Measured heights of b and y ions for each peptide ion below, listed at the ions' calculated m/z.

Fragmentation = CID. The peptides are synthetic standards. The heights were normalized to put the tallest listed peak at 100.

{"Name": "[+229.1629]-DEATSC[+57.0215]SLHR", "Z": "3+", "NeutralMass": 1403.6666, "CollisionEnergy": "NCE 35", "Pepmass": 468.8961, "masses": [156.593,175.119,213.135,256.651,312.178,336.666,345.197,380.182,425.262,430.706,474.240,512.294,530.746,545.277,615.785,646.325,672.325,733.357,759.357,860.404,893.387,980.419,1093.503], "heights": [6,26,4,13,58,32,25,52,50,21,25,100,10,89,44,57,58,31,37,6,2,4,11], "ann": ["y2++","y1","y3++","y4++","y2","y5++","b1","y6++","y3","y7++","b2","y4","y9++","b3","b9++","b4","y5","b5","y6","y7","b6","b7","b8"]}

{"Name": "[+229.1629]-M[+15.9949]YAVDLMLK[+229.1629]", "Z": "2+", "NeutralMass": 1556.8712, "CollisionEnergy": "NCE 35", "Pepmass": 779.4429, "masses": [376.276,377.206,489.360,540.269,611.306,620.400,710.374,733.484,825.401,848.511,938.485,947.580,1018.617,1069.526,1181.680,1182.610], "heights": [28,12,20,7,11,15,13,100,49,26,10,15,14,12,20,24], "ann": ["y1","b1","y2","b2","b3","y3","b4","y4","b5","y5","b6","y6","y7","b7","y8","b8"]}

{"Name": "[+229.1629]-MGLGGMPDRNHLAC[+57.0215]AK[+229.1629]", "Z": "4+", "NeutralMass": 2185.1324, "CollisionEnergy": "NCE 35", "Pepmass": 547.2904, "masses": [304.175,339.694,361.211,376.276,396.236,400.227,418.232,447.313,465.899,470.921,503.594,514.601,521.787,527.273,531.316,533.608,552.615,572.794,580.616,588.338,590.310,599.837,604.295,607.344,609.317,629.815,645.359,657.351,678.381,698.345,705.877,754.887,771.398,776.400,790.405,791.465,828.419,988.479], "heights": [10,3,2,25,4,6,4,33,22,16,32,8,12,51,42,16,1,6,19,4,5,2,8,42,6,16,26,4,48,100,46,16,2,8,9,6,1,2], "ann": ["y3++","y4++","b1","y1","y5++","y8+++","b2","y2","b11+++","y10+++","b12+++","y11+++","y7++","b13+++","b3","y12+++","y13+++","b9++","b14+++","b4","y14+++","y8++","b15+++","y3","y15+++","b10++","b5","y9++","y4","b11++","y10++","b12++","y11++","b6","b13++","y5","y13++","b8"]}

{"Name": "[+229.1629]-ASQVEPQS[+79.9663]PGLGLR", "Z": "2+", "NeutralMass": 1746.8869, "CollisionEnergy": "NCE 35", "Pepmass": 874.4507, "masses": [288.203,301.207,345.224,388.239,454.223,458.309,515.330,516.298,612.383,615.366,616.805,724.351,744.409,779.381,841.462,907.440,969.520,1004.492,1133.535,1136.519,1232.604,1233.571,1290.593,1403.677,1447.694,1573.782], "heights": [1,2,10,3,1,8,4,8,100,11,3,2,50,17,11,9,6,19,1,2,2,2,5,6,2,2], "ann": ["y2","b1","y3","b2","y8++","y4","y5","b3","y6","b4","y11++","y13++","b5","y7","b6","y8","b7","y9","y10","b8","y11","b9","b10","b11","y13","b13"]}

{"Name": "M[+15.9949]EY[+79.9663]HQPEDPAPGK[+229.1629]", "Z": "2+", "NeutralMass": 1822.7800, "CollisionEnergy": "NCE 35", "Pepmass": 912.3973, "masses": [376.276,433.297,520.115,530.350,601.387,612.207,652.843,657.174,698.440,774.358,785.232,813.467,838.880,882.285,1011.328,1039.562,1126.355,1167.621,1294.445,1304.680], "heights": [5,1,2,37,2,8,5,4,100,9,30,9,2,10,6,43,57,2,8,2], "ann": ["y1","y2","b3","y3","y4","b9++","y10++","b4","y5","y11++","b5","y6","y12++","b6","b7","y8","b8","y9","b10","y10"]}

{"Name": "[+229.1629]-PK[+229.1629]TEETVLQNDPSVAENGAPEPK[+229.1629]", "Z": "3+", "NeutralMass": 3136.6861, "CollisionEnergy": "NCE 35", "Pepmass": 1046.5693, "masses": [376.276,457.789,471.266,473.328,522.310,572.834,602.371,622.369,678.911,699.424,712.883,742.940,770.461,799.961,827.482,857.475,906.001,914.571,941.525,947.989,949.517,999.051,1034.570,1070.568,1099.091,1141.605,1144.661,1156.113,1177.090,1184.623,1220.142,1240.673,1243.730,1268.668,1327.706,1333.190,1356.814,1381.716,1424.758,1484.872,1539.785,1598.915,1653.828,1713.942], "heights": [3,1,1,29,1,5,1,6,7,53,6,11,6,7,11,100,2,2,13,2,8,19,11,8,19,17,2,16,1,14,80,4,7,1,2,20,6,2,24,5,2,3,2,12], "ann": ["y1","b4++","y7++","y2","b5++","b6++","y3","b7++","b8++","y4","y12++","b9++","y5","b10++","y6","b11++","b12++","b4","y7","y16++","b13++","b14++","b15++","y8","b16++","y9","b6","b17++","y20++","b18++","b19++","y10","b7","b20++","y11","b21++","b8","b22++","y12","b9","y13","b10","y14","b11"]}

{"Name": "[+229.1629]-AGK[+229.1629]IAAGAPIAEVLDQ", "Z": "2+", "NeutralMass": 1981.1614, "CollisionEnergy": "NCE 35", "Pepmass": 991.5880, "masses": [549.855,598.382,654.924,690.442,715.487,754.964,787.420,804.498,812.977,828.571,841.488,861.040,884.472,899.608,918.553,955.509,970.645,1027.666,1098.703,1308.840,1379.877,1508.920,1607.989], "heights": [8,2,9,9,3,45,1,44,5,5,1,15,7,6,100,7,6,5,21,4,3,3,1], "ann": ["b8++","b9++","b10++","b11++","b3","b12++","y7","b13++","y14++","b4","y15++","b14++","y8","b5","b15++","y9","b6","b7","b8","b10","b11","b12","b13"]}

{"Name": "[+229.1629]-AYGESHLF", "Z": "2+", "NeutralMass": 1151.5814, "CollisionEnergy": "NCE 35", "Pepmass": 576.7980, "masses": [279.170,301.207,416.229,437.716,464.271,494.258,503.261,521.292,650.335,737.367,874.426], "heights": [4,1,4,100,1,65,19,5,16,22,14], "ann": ["y2","b1","y3","b6++","b2","b7++","y4","b3","b4","b5","b6"]}

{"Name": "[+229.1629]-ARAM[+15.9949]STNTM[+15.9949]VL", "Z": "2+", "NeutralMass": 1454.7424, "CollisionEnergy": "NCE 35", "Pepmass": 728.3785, "masses": [457.308,489.255,539.779,613.297,662.831,675.381,977.504,1078.551,1225.587], "heights": [4,4,15,74,100,11,4,7,4], "ann": ["b2","b7++","b8++","b9++","b10++","b4","b7","b8","b9"]}

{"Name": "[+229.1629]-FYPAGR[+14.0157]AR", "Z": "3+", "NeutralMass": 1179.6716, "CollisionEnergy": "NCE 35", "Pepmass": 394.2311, "masses": [175.119,208.640,237.151,246.156,272.669,321.196,377.239,402.727,416.273,468.269,473.294,503.787,540.302,544.331,637.355,641.384,708.392,765.413], "heights": [20,2,7,14,8,50,55,17,2,32,13,29,100,4,1,8,6,5], "ann": ["y1","y3++","y4++","y2","y5++","y6++","b1","y7++","y3","b6++","y4","b7++","b2","y5","b3","y6","b4","b5"]}

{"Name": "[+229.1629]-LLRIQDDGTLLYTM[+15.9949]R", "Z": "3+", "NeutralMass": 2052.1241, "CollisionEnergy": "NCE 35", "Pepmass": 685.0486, "masses": [484.808,485.755,543.268,734.440,970.503,1085.530], "heights": [19,19,100,19,19,6], "ann": ["b6++","y8++","y9++","b11++","y8","y9"]}